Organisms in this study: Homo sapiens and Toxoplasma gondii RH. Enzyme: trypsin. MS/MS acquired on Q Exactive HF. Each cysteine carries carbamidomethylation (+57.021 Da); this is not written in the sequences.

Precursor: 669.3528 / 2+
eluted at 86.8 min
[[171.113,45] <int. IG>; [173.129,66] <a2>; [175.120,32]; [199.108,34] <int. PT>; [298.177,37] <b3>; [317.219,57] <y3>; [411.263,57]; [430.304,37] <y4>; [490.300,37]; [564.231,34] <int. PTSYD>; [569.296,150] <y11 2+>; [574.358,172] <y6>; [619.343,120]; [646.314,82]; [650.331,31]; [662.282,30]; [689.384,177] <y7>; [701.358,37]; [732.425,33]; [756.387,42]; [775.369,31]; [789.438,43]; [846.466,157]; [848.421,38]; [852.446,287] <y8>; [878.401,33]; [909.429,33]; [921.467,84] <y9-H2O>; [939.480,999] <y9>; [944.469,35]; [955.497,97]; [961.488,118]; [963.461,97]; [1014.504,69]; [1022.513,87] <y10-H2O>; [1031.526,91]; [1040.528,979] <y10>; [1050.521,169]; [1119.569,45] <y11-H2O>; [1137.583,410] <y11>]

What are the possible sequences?
- SLPTSYDGSIGLK (confidence 99%)
Probable co-eluting peptide: LKENAEAFAANGGIETTIR (3+, m/z 669.01): y1 175.12, y4 490.30, y5 619.34, y6 732.43, b7 756.39, y8 846.47